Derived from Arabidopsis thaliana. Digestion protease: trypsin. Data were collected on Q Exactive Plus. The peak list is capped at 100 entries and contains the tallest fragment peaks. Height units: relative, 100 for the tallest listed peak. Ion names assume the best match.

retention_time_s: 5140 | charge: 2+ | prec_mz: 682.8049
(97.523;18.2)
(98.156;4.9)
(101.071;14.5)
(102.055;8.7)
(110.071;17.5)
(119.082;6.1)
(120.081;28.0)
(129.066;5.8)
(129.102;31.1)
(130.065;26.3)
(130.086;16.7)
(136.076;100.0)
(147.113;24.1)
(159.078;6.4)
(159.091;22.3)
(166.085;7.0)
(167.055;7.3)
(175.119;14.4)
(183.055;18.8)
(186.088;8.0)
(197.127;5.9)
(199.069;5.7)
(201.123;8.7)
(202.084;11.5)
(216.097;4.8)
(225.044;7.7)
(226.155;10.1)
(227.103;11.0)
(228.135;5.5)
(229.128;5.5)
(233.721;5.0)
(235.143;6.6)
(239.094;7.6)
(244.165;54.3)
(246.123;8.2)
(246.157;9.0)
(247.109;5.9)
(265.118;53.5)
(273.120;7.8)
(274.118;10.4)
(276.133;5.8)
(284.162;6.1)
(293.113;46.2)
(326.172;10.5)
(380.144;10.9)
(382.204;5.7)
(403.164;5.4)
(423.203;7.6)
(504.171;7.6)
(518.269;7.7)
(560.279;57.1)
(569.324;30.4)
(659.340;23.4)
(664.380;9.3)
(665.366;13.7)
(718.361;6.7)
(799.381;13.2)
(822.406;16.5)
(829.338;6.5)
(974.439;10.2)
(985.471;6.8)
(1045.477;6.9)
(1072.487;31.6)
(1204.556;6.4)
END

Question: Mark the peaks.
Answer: 147.113 [y1], 244.165 [y2], 569.324 [y5], 799.381 [y7], 985.471 [y8], 1072.487 [y9], 293.113 [b2], 380.144 [b3], 129.102 [y1-H2O], 130.086 [y1-NH3], 226.155 [y2-H2O], 265.118 [a2], 197.127 [int. VP], 227.103 [int. PE], 246.123 [int. SW-CO], 274.118 [int. SW], 326.172 [int. PEV], 504.171 [int. SWDD], 102.055 [immonium E], 136.076 [immonium Y], 159.091 [immonium W]

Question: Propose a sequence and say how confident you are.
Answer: YESWDDPEVPK (0.99)